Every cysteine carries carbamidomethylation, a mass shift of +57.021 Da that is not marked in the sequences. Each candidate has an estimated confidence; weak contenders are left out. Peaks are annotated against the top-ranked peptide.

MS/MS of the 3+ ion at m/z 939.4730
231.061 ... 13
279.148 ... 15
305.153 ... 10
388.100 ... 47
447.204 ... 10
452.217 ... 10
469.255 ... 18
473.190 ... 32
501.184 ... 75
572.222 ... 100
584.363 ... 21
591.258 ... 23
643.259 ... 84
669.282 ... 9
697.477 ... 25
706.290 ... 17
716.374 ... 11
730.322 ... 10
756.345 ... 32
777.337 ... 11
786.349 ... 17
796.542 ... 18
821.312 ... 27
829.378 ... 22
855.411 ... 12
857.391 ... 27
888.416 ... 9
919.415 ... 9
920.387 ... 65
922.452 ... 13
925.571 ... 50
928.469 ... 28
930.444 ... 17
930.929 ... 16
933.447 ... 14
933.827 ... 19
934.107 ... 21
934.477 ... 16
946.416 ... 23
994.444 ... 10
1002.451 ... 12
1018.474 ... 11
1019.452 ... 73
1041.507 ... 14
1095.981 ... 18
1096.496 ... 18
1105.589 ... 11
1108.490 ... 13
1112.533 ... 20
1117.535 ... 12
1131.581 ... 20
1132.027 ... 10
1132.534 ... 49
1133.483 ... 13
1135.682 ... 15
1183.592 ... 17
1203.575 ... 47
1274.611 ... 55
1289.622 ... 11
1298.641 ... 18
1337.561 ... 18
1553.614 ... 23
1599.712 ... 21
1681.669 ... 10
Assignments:
469.255 y3 +FFR
786.349 y6 +SDD
857.391 y7 +A
994.444 y8 +H
1108.490 y9 +N
1337.561 y12 +GGD
669.282 y12++
1553.614 y14 +SE
1681.669 y15 +Q
946.416 y17++ +PI
697.477 b7
796.542 b8 +V
925.571 b9 +E
933.447 precursor-H2O+++
Sequence: K[Methyl]TVAGIIVEPIQSEGGDNHASDDFFR (long shot)
Measured neutral mass: 2815.397 Da

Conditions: The sample derives from Homo sapiens. Sample details: material: kidney biopsy, formalin-fixed paraffin-embedded; clinical group: focal segmental glomerulosclerosis (children). Proteins were proteolysed with trypsin. MS/MS on Q Exactive HF, fragmentation by HCD.